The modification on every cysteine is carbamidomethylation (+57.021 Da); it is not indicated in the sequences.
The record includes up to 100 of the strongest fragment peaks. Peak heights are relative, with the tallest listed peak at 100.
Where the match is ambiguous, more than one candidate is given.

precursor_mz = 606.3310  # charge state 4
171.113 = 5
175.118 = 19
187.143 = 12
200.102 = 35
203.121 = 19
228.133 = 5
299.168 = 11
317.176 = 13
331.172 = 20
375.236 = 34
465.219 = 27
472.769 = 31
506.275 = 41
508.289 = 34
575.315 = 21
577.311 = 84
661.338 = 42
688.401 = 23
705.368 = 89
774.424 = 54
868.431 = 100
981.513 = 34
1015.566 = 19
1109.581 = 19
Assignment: QAHQPVILGAVAQQLYQAMSLR, probability 0.98
Chemical formula: C107H176N32O30S
Explained intensity: 89%
Residues the ladder does not order: Q1-A2, H3-Q4, P5-V6, L8-G9, V11-Q13, S20-L21
Identified fragments:
171.11 internal LG
175.12 y1
200.10 b2
228.13 internal GAV
299.17 internal VAQ
331.17 b6^2
375.24 y3
465.22 b4
472.77 b9^2
506.28 y4
508.29 b10^2
577.31 y5
661.34 b6
705.37 y6
774.42 b7
868.43 y7
981.51 y8
1015.57 b10
1109.58 y9

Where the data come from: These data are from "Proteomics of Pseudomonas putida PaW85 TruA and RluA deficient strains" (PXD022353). Sample source (organism): Pseudomonas putida KT2440. Sample conditions: strain: PaW85 (KT2440 isogenic); material: whole cells; genotype: rluA deletion; medium: M9 glucose + casamino acids; time: mid-log phase. Protease for the digest: trypsin. Note that the instrument was LTQ Orbitrap XL.